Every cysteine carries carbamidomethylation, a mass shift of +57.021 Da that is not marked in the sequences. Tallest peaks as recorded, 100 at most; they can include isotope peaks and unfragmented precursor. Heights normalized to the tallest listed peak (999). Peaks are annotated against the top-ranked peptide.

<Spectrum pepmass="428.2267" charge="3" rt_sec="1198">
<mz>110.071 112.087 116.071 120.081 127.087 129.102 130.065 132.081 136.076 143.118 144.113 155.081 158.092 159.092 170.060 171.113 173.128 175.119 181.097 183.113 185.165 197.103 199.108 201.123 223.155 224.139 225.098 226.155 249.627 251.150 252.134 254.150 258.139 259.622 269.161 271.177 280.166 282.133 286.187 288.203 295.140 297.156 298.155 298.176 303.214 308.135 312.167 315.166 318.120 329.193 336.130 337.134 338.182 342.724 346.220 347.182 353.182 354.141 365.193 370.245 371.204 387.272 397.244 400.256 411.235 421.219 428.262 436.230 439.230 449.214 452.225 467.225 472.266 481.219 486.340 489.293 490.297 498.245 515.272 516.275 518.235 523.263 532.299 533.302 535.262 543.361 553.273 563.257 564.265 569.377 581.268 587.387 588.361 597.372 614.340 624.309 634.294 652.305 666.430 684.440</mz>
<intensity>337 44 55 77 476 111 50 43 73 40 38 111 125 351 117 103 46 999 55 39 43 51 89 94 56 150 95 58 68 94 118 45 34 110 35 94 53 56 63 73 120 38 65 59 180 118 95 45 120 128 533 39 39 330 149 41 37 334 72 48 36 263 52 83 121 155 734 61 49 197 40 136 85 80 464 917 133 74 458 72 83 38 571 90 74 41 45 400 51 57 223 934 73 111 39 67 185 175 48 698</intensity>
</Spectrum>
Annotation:
110.071,immonium H
112.087,immonium R-NH3
158.092,y1-NH3
159.092,immonium W
175.119,y1
258.139,y3-NH3²⁺
282.133,b5-H2O²⁺
329.193,y2-NH3
336.130,b3-H2O
337.134,b3-H2O M+1
338.182,int(SHL)
346.220,y2
354.141,b3
365.193,int(HLN)
436.230,int(HLNA)
439.230,a4
449.214,b4-H2O
452.225,int(SHLN)
467.225,b4
515.272,y3-NH3
516.275,y3-NH3 M+1
532.299,y3
533.302,y3 M+1
553.273,a5
563.257,b5-H2O
564.265,b5-H2O M+1
581.268,b5
614.340,y4-NH3
624.309,a6
634.294,b6-H2O
652.305,b6
Matches: {"ESHLNAVWK[+43.0058]R": "90%"}
Modified residues: carbamylation on K9 | Formula: C56H87N19O16 | Monoisotopic mass: 1281.6578 Da | Precursor mass error: +0.4 ppm | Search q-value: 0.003 | Observed mass: 1281.658 Da | Order not fixed by the main ion series: E1-H3

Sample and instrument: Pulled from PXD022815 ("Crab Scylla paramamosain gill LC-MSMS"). This one is from Scylla paramamosain. Gill proteins extracted with 8 M urea and sonication, cleaned up, separated by SDS-PAGE in five fractions, in-gel trypsin digestion, fractions pooled; C18 nanoLC with 194 min gradient on Orbitrap Fusion Lumos, DDA HCD; MaxQuant LFQ. The proteins had been digested by trypsin. Instrument used: Orbitrap Fusion Lumos. Fragmentation used: HCD.